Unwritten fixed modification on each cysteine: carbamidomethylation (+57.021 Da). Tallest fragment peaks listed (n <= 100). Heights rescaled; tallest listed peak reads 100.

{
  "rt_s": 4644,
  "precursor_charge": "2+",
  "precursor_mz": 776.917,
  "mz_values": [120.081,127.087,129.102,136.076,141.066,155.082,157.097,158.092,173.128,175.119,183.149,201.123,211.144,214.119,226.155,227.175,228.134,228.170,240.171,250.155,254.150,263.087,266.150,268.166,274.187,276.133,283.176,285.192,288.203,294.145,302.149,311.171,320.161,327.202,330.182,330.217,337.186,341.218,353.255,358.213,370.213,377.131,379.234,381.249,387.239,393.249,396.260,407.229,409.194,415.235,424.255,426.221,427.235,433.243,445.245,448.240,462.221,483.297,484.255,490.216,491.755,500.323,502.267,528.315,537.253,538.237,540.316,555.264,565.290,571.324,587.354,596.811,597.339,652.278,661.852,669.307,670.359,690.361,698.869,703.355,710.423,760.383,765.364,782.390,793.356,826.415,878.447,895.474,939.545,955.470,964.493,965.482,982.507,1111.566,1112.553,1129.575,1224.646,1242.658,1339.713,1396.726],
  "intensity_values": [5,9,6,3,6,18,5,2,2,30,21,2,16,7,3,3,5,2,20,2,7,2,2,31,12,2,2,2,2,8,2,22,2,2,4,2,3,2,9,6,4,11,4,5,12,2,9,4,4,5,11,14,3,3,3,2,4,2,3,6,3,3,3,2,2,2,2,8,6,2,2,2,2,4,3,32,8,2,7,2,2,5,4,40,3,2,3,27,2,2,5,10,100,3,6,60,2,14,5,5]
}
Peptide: [Carbamyl]-LGPLFSLLNENHR (99%)
Chemical formula: C69H109N21O20; Intensity explained: 76%; Backbone bonds with an ion: 11 of 12; Organism: Homo sapiens; Neutral mass: 1551.819 Da; Order taken from the database: N11-H12
Annotation: 982.51 y8; 1129.58 y9; 782.39 y6; 669.31 y5; 268.17 GPL internal; 175.12 y1; 895.47 y7; 311.17 b3; 183.15 PL-CO internal; 155.08 GP internal; 211.14 PL internal; 1242.66 y10; 426.22 y3; 424.26 b4; 965.48 y8-NH3; 396.26 a4; 127.09 GP-CO internal; 555.26 y4; 670.36 y11(2+); 698.87 y12(2+); 214.12 b2; 1112.55 y9-NH3; 565.29 y9(2+); 129.10 a1; 358.21 PLF internal; 120.08 imm(F); 157.10 b1; 964.49 y8-H2O; 1339.71 y11; 1396.73 y12; 415.24 GPLF internal; 228.13 LN internal; 652.28 y5-NH3; 765.36 y6-NH3; 409.19 y3-NH3; 445.25 PLFS internal; 878.45 y7-NH3; 491.76 y8(2+); 227.18 LL internal; 661.85 y11-NH3(2+); 1111.57 y9-H2O; 283.18 a3; 448.24 y7(2+); 158.09 y1-NH3; 341.22 LLN internal; 537.25 y4-H2O; 538.24 y4-NH3; 690.36 y12-NH3(2+); 571.32 b5; 173.13 SL-CO internal; 201.12 SL internal

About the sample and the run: Sampled organism(s): Homo sapiens. Experimental condition: clinical group: histologically normal; time: adult; material: CD4+ T cells; extract: basic reversed-phase peptide fractionation; method: basic reversed-phase fractionation, LTQ Orbitrap Elite; fraction: 03. Proteins were subjected to digestion with trypsin. Tandem mass spectra were obtained by HCD.